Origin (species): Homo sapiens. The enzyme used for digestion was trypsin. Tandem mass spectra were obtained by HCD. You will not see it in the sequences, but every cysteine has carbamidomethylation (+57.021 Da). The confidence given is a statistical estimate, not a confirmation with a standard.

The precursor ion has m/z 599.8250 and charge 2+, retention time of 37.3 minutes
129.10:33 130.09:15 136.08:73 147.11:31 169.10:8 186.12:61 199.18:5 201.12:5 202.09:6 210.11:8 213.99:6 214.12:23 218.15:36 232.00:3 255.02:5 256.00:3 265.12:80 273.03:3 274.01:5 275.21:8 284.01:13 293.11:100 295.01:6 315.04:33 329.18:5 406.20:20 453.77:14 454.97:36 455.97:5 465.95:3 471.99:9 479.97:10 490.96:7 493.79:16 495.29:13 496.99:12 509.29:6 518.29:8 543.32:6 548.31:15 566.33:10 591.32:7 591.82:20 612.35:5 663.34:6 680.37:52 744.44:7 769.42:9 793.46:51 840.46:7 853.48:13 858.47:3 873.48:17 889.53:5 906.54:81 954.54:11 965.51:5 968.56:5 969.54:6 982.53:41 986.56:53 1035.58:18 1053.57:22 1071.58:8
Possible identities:
#1 YELLNAGYKK | 99%
Modifications: none | Monoisotopic mass: 1197.6394 Da | Mass error: -3.3 ppm | Matched intensity: 51% | Backbone bonds with an ion: 8 of 9 | From protein: DNA-directed RNA polymerase III subunit RPC1 (POLR3A, O14802) | Location: 714-723 | Measured neutral mass: 1197.635 Da
Annotated peaks: 129.10 -> y1-H2O; 130.09 -> y1-NH3; 136.08 -> immonium Y; 147.11 -> y1; 265.12 -> a2; 275.21 -> y2; 293.11 -> b2; 406.20 -> b3; 453.77 -> y8 2+; 495.29 -> y4; 509.29 -> y9-H2O 2+; 518.29 -> y9 2+; 566.33 -> y5; 591.32 -> prec-NH3 2+; 663.34 -> y6-NH3; 680.37 -> y6; 793.46 -> y7; 906.54 -> y8; 1035.58 -> y9
Likely interfering peptide: NVIERLQEAK [z=2] - 214.12 -> b2; 218.15 -> y2; 612.35 -> b5; 744.44 -> y6; 853.48 -> b7; 873.48 -> y7; 982.53 -> b8; 986.56 -> y8; 1053.57 -> b9